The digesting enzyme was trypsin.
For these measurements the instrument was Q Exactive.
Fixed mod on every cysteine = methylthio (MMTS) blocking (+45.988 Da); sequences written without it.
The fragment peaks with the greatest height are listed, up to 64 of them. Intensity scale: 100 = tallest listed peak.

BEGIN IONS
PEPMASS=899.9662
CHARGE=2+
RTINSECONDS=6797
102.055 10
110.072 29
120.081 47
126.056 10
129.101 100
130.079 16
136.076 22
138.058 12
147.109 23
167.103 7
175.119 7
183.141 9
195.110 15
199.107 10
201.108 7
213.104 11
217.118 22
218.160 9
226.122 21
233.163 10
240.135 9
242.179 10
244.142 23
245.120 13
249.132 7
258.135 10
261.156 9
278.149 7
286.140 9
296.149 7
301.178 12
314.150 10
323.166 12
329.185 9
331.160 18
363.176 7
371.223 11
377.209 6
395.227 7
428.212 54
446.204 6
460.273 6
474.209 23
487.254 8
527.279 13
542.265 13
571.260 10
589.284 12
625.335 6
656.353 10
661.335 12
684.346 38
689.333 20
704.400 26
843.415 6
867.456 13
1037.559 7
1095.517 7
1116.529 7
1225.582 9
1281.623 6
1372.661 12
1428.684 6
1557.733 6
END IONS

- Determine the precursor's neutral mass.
  That works out to 1797.918 Da: (m/z − 1.00728) × 2.

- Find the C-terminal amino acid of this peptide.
  Lysine (K)

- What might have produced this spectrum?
  IKEFEDGIYPFIEAK 99%

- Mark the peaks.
  147.109 is y1, 460.273 is y4, 704.400 is y6, 867.456 is y7, 1037.559 is y9, 1281.623 is y11, 1428.684 is y12, 1557.733 is y13, 843.415 is y14^2+, 371.223 is b3, 1095.517 is b9, 129.101 is y1-H2O, 329.185 is y3-H2O, 661.335 is b11-H2O^2+, 102.055 is E immonium, 120.081 is F immonium, 136.076 is Y immonium

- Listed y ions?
  y1, y4, y6, y7, y9, y11, y12, y13 and y14.

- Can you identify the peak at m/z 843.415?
  m/z: 843.415 | Ion: y14^2+ | Description: the last 14 residues (KEFEDGIYPFIEAK), charge 2+

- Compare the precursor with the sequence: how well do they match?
  Calculated m/z 899.9667 implies an error of -0.6 ppm.